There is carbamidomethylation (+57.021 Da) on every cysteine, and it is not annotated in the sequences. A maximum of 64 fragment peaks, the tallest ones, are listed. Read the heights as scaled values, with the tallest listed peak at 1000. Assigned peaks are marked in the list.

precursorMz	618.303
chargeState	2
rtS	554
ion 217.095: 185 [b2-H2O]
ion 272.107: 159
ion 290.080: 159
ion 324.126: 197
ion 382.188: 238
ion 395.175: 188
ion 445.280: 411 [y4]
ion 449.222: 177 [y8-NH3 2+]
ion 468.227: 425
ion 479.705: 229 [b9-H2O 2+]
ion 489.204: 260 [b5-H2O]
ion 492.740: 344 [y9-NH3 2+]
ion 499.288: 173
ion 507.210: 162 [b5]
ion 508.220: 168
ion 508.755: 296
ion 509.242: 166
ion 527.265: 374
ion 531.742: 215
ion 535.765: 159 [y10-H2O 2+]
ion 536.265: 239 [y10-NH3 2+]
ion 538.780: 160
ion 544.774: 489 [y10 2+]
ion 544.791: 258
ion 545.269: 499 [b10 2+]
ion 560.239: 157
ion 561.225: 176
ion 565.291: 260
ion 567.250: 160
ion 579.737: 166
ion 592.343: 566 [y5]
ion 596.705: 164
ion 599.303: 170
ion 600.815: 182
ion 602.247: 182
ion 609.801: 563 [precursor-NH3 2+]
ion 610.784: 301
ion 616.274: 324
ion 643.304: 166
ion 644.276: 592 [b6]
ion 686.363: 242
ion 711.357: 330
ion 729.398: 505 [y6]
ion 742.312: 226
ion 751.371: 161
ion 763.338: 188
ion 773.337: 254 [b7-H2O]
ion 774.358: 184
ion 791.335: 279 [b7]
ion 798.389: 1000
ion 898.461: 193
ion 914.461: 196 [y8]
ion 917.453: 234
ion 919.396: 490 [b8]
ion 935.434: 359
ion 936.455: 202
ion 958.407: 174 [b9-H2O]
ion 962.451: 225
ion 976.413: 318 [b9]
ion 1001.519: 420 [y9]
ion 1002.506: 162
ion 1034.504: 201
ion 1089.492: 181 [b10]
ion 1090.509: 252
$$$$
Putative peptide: FSSGQHFQGIK
Certainty: 99%
Modifications: none | Chemical formula: C56H82N16O16 | Calculated monoisotopic mass: 1234.6095 Da | Bond coverage: 9 of 10 | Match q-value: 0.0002 | Residues the ladder does not order: G4-Q5

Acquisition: The sample: organism: Macaca fascicularis; material: sperm. Cleaved with trypsin. The mass spectrometer was timsTOF Pro.